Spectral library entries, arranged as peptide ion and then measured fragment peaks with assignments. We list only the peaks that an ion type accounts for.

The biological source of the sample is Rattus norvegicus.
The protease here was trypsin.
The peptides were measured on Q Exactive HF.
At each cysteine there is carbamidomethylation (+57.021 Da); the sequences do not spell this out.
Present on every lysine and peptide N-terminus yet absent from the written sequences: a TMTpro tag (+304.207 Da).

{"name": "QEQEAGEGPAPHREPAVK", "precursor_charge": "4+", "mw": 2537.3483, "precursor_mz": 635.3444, "peaks": {"110.071": [798, "imm(H)"], "187.071": [1052, "internal-GE"], "240.098": [828, "internal-EQ-H2O"], "258.108": [1242, "internal-EQ"], "305.214": [1036, "whole tag"], "433.273": [4988, "b1"], "451.320": [2133, "y1"], "562.316": [5693, "b2"], "690.374": [5317, "b3"], "718.479": [1345, "y4"], "819.417": [6055, "b4"], "890.450": [1909, "b5"], "947.476": [1722, "b6"], "1076.516": [1003, "b7"], "1133.539": [937, "b8"], "1140.681": [798, "y7"], "1237.734": [10000, "y8"], "1308.771": [1906, "y9"], "1405.824": [6680, "y10"], "1462.845": [9565, "y11"], "1591.887": [1830, "y12"], "1630.891": [1002, "y13-H2O"], "1648.909": [7329, "y13"], "1719.945": [4006, "y14"], "1848.988": [1609, "y15"]}}
Confidence: very strong

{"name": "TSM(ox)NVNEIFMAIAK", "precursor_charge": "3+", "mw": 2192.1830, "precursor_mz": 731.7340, "peaks": {"120.081": [699, "imm(F)"], "226.082": [294, "internal-NE-H2O"], "244.093": [986, "internal-NE"], "251.121": [279, "internal-FM-CO"], "279.116": [310, "internal-FM"], "305.214": [293, "whole tag"], "350.153": [250, "internal-FMA"], "357.177": [300, "internal-NEI"], "406.262": [244, "b1"], "451.320": [2803, "y1"], "522.357": [3916, "y2"], "635.441": [1945, "y3"], "640.329": [623, "b3"], "690.375": [291, "b4-CH4SO"], "706.478": [1425, "y4"], "754.372": [1997, "b4"], "789.442": [278, "b5-CH4SO"], "825.446": [1157, "a5"], "837.518": [712, "y5"], "853.441": [4131, "b5"], "950.457": [327, "b6-NH3"], "967.484": [1081, "b6"], "984.587": [698, "y6"], "1032.528": [1108, "b7-CH4SO"], "1079.499": [847, "b7-NH3"], "1096.526": [10000, "b7"], "1181.615": [237, "a8"], "1192.584": [396, "b8-NH3"], "1209.610": [1677, "b8"], "1356.678": [490, "b9"]}}
Confidence: very strong

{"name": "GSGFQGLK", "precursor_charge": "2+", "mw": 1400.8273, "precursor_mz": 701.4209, "peaks": {"305.214": [601, "whole tag"], "362.235": [391, "b1"], "449.267": [335, "b2"], "451.320": [1590, "y1"], "506.289": [345, "b3"], "564.404": [347, "y2"], "621.425": [1325, "y3"], "625.362": [467, "a4"], "653.357": [766, "b4"], "692.416": [176, "p-H2O^2"], "732.456": [283, "y4-NH3"], "749.484": [504, "y4"], "753.421": [290, "a5"], "781.416": [1442, "b5"], "838.437": [1068, "b6"], "896.552": [228, "y5"], "923.526": [614, "a7"], "951.521": [1277, "b7"], "953.573": [435, "y6"], "1040.605": [405, "y7"], "1401.832": [10000, "p"]}}
Confidence: very strong

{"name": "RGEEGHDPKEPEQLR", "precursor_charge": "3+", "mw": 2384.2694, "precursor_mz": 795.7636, "peaks": {"175.119": [397, "y1"], "416.262": [231, "y3"], "461.316": [123, "b1"], "642.357": [867, "y5"], "647.379": [136, "b3"], "659.405": [173, "internal-PKE"], "771.401": [108, "y6"], "970.503": [256, "b6"], "1068.501": [350, "b7-NH3"], "1085.530": [5464, "b7"], "1300.755": [5166, "y8"], "1415.782": [166, "y9"], "1609.862": [166, "y11"], "1743.927": [558, "b10"], "1924.965": [188, "y14"], "1970.016": [123, "b12"], "2098.083": [166, "b13"], "2385.276": [10000, "p"]}}
Confidence: very strong

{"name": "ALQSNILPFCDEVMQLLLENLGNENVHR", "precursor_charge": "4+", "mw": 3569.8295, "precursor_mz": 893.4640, "peaks": {"175.119": [995, "y1"], "202.082": [788, "internal-SN"], "312.178": [786, "y2"], "348.257": [898, "a1"], "376.252": [2023, "b1"], "405.159": [760, "internal-PFC"], "489.336": [3972, "b2"], "520.186": [1407, "internal-PFCD"], "525.289": [629, "y4"], "617.394": [5586, "b3"], "649.229": [2162, "internal-PFCDE"], "686.416": [2607, "b4-H2O"], "704.427": [1998, "b4"], "748.297": [2341, "internal-PFCDEV"], "768.374": [612, "y6"], "790.475": [831, "a5"], "800.459": [2217, "b5-H2O"], "818.469": [10000, "b5"], "825.396": [3113, "y7"], "903.559": [928, "a6"], "931.553": [5283, "b6"], "938.481": [1344, "y8"], "1044.638": [1610, "b7"], "1052.524": [2937, "y9"], "1181.566": [3479, "y10"], "1294.651": [4282, "y11"], "1407.735": [3423, "y12"], "1520.819": [2123, "y13"], "1631.855": [623, "y14-NH3"], "1648.877": [1433, "y14"], "1779.918": [1924, "y15"], "2510.184": [952, "y21-NH3"], "2527.208": [2496, "y21"]}}
Confidence: very strong